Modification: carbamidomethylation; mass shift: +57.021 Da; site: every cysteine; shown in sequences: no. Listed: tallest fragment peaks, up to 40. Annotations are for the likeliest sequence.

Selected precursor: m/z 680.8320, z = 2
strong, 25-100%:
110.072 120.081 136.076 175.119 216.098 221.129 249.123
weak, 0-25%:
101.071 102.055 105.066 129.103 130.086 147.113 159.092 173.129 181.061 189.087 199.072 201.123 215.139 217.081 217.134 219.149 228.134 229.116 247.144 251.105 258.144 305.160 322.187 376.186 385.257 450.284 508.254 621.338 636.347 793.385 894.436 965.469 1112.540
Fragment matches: {"120.081": "F immonium", "221.129": "a2", "249.123": "b2", "175.119": "y1", "621.338": "y5", "322.187": "y2", "894.436": "y8", "1112.540": "y10", "965.469": "y9", "793.385": "y7", "102.055": "E immonium", "305.160": "y2-NH3", "508.254": "y4"}
Top candidate: TFFATGDIGEFR 99%
Modifications: none
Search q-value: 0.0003
Precursor neutral mass: 1359.649 Da

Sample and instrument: Organisms in this study: Caenorhabditis elegans and Homo sapiens. The proteins had been digested by trypsin. Data were collected with HCD fragmentation on Q Exactive HF.